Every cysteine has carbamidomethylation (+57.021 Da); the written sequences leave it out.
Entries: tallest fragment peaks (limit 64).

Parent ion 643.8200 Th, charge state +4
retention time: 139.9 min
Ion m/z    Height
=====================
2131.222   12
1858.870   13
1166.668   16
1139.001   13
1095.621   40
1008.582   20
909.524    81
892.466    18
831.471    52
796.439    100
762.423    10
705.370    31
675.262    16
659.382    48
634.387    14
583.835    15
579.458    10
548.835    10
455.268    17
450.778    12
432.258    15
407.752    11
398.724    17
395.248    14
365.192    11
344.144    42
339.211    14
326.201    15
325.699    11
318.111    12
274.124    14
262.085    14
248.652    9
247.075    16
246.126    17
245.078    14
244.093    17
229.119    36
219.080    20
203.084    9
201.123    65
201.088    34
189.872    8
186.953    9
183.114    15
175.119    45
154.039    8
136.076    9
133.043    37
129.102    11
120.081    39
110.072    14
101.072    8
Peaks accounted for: 796.439 y6; 909.524 y7; 201.123 a2; 659.382 y5; 175.119 y1; 344.144 b3; 1095.621 y9; 133.043 immonium C(cam); 229.119 b2; 201.088 int. AE; 705.370 y12^2; 1008.582 y8; 219.080 int. DM-CO; 892.466 y15^2; 398.724 y6^2; 455.268 y7^2; 246.126 int. CL-CO; 244.093 int. NE; 1166.668 y10; 247.075 int. DM; 675.262 b6; 583.835 y10^2; 432.258 y3; 262.085 int. TC; 110.072 immonium H; 245.078 int. ED; 274.124 int. CL; 318.111 int. DMA; 365.192 int. LHN; 203.084 int. MA
Interpretation: VEDMAELTCLNEASVLHNLKER at M+1 [90%]
Bond coverage: 13 of 21
Organism: Homo sapiens
Precursor neutral mass: 2571.251 Da (M+1 peak)

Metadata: Derived from Homo sapiens. Sample details: strain: HUVEC (primary human umbilical vein endothelial cells); material: endothelial cells; extract: cytoplasmic protein fraction; treatment: untreated control; method: Q Exactive, data-dependent acquisition, label-free. Protein cleavage by trypsin. Fragmentation technique: HCD.